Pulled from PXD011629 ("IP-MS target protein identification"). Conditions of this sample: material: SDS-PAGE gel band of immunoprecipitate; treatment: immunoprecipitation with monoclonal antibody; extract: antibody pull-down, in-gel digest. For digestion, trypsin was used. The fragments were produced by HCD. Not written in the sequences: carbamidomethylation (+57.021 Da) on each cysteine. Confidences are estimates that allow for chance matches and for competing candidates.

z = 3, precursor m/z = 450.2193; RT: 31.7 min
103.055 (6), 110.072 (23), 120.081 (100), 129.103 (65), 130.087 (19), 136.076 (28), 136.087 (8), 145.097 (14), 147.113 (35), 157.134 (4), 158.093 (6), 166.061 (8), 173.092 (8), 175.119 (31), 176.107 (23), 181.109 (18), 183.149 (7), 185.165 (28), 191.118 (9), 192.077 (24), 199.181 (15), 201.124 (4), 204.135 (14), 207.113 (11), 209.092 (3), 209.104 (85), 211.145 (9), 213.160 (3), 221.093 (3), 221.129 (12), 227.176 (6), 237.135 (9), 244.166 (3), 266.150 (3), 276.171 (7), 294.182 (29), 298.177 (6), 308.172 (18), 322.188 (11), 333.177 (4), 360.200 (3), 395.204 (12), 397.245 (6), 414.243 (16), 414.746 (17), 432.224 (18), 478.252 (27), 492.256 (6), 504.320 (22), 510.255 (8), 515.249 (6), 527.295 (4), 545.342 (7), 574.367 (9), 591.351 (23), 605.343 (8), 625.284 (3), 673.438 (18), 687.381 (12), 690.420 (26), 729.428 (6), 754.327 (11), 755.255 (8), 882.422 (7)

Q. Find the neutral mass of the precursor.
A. Subtract 1.00728 from the m/z and multiply the result by 3: 1347.636 Da.

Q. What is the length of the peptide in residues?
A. The peptide has 11 residues.

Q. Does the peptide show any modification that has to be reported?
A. No modification to report.

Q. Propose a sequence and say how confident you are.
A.
- FTAFKEEYEGK [confident, 99%]

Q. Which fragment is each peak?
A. imm. F at 120.081; y_1-H2O+ at 129.103; y_1-NH3+ at 130.087; imm. Y at 136.076; y_1+ at 147.113; y_2+ at 204.135; a_2+ at 221.129; y_3+ at 333.177; y_8++ at 515.249; y_5+ at 625.284; y_6+ at 754.327; y_7+ at 882.422
Likely interfering peptide: AHVSPLFK [z=2] - b_2+ at 209.104; y_2+ at 294.182; b_3+ at 308.172; b_4+ at 395.204; b_5+ at 492.256; y_4+ at 504.320; y_5+ at 591.351; b_6+ at 605.343; y_6+ at 690.420